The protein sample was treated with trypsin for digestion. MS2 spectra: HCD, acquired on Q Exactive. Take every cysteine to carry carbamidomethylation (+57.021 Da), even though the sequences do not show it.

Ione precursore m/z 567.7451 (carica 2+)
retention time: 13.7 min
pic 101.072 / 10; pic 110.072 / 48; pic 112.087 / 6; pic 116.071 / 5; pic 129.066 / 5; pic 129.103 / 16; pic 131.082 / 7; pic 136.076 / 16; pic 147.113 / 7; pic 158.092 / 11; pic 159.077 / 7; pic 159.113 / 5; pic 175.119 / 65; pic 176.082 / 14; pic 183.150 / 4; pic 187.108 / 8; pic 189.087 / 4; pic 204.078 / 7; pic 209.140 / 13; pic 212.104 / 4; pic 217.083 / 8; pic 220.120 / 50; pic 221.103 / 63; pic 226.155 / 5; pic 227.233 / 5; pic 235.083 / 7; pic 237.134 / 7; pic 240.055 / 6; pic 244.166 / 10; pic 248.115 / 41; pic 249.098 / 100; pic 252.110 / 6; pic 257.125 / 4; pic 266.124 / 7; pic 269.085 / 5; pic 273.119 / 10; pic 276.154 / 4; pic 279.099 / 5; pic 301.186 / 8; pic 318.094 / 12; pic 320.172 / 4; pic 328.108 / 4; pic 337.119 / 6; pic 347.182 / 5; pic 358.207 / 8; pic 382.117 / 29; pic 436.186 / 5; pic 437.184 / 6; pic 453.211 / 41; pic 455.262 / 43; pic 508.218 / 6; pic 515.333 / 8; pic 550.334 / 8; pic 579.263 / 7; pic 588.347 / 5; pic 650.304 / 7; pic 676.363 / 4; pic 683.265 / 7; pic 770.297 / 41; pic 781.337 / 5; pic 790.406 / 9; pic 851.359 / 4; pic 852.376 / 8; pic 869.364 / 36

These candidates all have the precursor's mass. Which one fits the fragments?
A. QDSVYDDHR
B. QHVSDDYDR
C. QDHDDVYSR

B = QHVSDDYDR. A count of matched b and y ions gives 1 for A, 6 for B and 1 for C.

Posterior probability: 99%
Peak annotations: {"101.072": "a1", "110.072": "immonium H", "112.087": "immonium R-17", "136.076": "immonium Y", "158.092": "y1-17", "159.113": "int VS-28", "175.119": "y1", "187.108": "int VS", "209.140": "int HV-28", "237.134": "int HV", "248.115": "b2-18", "249.098": "b2-17", "266.124": "b2", "273.119": "y2-17", "279.099": "int DY", "318.094": "int SDD", "347.182": "b3-18", "436.186": "y3-17", "453.211": "y3", "683.265": "y5", "770.297": "y6", "851.359": "y7-18", "869.364": "y7"}